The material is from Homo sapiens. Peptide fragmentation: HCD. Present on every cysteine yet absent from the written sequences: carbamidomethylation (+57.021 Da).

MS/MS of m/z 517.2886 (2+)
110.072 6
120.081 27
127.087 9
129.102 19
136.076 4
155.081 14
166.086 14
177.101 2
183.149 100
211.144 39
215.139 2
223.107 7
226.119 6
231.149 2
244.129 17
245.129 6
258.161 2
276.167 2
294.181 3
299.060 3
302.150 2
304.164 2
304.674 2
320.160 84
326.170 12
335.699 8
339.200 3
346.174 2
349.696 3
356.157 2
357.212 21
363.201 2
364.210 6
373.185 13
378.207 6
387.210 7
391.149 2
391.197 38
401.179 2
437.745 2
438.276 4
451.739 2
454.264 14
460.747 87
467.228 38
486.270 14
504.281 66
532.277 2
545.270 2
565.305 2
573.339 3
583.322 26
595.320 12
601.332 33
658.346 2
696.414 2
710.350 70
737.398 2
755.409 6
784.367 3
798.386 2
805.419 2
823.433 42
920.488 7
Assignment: IPLN[Deamidated]KFPGF (0.99)
PTMs: deamidation on N4 | Molecular formula: C52H76N10O12 | Theoretical neutral mass: 1032.5644 Da | Error: -1.7 ppm | Explained intensity: 80% | Bond coverage: 8 of 8 | Protein's organism: Homo sapiens | Observed mass: 1032.563 Da | Order taken from the database: none
Marked peaks:
immonium F	120.081
PG-CO internal	127.087
PG internal	155.081
y1	166.086
a2	183.149
b2	211.144
y2	223.107
N[Deamidated]K internal	244.129
FP internal	245.129
y3-H2O	302.150
y3	320.160
PLN[Deamidated] internal	326.170
LN[Deamidated]K internal	357.212
N[Deamidated]KF internal	391.197
PLN[Deamidated]K internal	454.264
y8²⁺	460.747
y4	467.228
LN[Deamidated]KF internal	504.281
y5	595.320
PLN[Deamidated]KF internal	601.332
y6	710.350
y7	823.433
y8	920.488